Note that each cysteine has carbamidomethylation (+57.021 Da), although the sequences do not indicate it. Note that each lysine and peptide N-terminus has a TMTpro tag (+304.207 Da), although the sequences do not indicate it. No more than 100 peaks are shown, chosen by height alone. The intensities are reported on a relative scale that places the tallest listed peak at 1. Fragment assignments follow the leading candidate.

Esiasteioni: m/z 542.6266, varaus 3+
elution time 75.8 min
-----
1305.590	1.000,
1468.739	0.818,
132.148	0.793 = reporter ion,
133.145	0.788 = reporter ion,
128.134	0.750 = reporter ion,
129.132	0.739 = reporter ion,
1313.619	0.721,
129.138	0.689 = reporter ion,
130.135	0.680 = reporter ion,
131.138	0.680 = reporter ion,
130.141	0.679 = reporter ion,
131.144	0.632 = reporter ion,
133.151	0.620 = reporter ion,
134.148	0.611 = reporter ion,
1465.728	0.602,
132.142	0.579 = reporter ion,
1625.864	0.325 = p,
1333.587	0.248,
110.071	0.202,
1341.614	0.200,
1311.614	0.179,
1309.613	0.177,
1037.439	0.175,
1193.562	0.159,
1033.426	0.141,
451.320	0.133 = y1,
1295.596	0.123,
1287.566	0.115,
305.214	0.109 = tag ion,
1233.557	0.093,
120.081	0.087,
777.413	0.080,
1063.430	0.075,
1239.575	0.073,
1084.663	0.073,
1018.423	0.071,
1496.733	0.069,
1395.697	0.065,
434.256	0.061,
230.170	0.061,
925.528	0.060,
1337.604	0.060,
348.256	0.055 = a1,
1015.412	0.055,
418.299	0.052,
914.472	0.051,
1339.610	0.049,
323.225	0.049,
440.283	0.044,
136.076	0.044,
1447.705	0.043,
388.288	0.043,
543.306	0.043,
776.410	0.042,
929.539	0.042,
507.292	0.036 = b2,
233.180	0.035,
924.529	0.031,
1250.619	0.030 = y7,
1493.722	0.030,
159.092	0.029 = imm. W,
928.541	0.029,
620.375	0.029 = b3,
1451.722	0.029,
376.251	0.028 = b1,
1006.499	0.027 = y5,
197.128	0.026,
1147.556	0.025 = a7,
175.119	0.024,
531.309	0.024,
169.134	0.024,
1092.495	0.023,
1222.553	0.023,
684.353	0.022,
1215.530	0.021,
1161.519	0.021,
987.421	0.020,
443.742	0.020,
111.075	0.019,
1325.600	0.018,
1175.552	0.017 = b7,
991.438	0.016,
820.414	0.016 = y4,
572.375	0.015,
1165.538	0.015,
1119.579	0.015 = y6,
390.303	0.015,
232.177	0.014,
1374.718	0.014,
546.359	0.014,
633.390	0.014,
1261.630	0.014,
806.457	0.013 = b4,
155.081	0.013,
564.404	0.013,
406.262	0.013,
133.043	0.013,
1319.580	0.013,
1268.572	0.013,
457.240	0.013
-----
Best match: AMLWMSEK plus a sodium ion in place of a proton (+21.982 Da), site not determined
ID confidence: 0.40
Other contenders: another sequence or form, 0.60

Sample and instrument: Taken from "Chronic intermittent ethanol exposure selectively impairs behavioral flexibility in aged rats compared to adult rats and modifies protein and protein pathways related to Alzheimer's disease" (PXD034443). Derived from Rattus norvegicus. Digestion was done with trypsin. Spectra were acquired on Q Exactive HF.